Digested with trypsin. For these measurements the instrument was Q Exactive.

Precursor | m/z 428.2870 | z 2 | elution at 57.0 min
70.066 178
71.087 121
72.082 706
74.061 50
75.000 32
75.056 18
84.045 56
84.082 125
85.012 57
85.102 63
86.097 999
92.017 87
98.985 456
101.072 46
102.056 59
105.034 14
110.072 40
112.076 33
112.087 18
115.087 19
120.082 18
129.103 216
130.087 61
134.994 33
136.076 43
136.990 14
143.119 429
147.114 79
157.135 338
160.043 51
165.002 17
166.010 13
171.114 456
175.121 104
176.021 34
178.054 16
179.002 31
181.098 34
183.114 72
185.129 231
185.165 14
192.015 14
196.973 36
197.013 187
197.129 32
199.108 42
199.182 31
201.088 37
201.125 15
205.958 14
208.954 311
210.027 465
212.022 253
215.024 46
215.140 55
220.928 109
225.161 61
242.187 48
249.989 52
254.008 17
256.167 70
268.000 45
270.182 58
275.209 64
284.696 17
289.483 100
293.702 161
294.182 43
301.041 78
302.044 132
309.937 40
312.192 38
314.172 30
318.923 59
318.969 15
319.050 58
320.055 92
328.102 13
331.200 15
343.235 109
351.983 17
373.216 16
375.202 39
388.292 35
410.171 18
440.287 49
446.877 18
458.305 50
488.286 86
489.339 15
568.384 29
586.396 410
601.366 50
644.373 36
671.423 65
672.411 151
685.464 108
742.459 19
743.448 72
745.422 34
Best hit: GIVPTIKK [near certain]
Mods: none
Elemental formula: C40H74N10O10
Matched intensity: 47%
Cleavages seen: 6 of 7
Stretches of unproven order: G1-I2
Fragment ions: 86.097: immonium L/I, 72.082: immonium V, 171.114: b(2), 143.119: a(2), 586.396: y(5), 129.103: y(1)-H2O, 70.066: immonium P, 293.702: y(5)^2, 84.082: immonium K-NH3, 343.235: y(6)^2, 685.464: y(6), 147.114: y(1), 275.209: y(2), 130.087: y(1)-NH3, 270.182: b(3), 215.140: internal-TI, 74.061: immonium T, 440.287: internal-PTIK, 242.187: a(3), 294.182: internal-PTI-H2O, 199.108: internal-PT, 312.192: internal-PTI, 388.292: y(3), 181.098: internal-PT-H2O, 197.129: internal-VP, 568.384: y(5)-H2O, 284.696: y(5)-H2O^2, 489.339: y(4)
Another precursor seems to contribute: IAEILTGGAKPSK, 3+, precursor 428.92. Ions: 185.129: b(2), 314.172: b(3), 331.200: y(3), 644.373: y(7), 745.422: y(8)